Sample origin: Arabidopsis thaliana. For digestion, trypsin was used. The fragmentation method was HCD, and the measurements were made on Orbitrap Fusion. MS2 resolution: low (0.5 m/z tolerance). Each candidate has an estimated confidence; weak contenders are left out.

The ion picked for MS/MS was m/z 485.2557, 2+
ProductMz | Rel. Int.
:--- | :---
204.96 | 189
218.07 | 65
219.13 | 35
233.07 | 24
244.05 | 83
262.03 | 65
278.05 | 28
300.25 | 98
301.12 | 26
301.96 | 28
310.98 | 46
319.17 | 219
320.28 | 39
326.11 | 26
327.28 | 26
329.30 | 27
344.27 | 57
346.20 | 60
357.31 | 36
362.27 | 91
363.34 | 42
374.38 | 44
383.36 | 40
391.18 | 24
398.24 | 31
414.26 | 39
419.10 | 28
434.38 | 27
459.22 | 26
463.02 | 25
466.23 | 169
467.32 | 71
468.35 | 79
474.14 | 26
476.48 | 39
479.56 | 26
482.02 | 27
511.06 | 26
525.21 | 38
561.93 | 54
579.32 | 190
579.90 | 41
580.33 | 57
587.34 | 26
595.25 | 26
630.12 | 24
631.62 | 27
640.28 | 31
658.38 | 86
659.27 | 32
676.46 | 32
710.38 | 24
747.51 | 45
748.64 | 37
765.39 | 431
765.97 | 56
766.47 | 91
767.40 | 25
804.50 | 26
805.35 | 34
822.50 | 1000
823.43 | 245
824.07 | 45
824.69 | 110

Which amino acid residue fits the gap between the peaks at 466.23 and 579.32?
The spacing of 113.09 matches leucine or isoleucine (L/I), whose residue mass is 113.08.

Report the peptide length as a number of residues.
9 residues.

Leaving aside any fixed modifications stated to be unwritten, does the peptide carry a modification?
No.

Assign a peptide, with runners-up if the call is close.
FGGELFTAK
P(correct): 0.99

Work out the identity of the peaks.
218.07,y2
319.17,y3
466.23,y4
579.32,y5
765.39,y7
822.50,y8
204.96,b2
262.03,b3
391.18,b4
244.05,b3-H2O
467.32,y4 M+1

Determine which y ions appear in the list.
y2, y3, y4, y5, y7 and y8.

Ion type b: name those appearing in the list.
b2, b3 and b4.

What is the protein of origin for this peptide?
Homogentisate 1,2-dioxygenase (HGO, Q9ZRA2), residues 255 to 263; the same sequence is also encoded elsewhere (other genes: 2).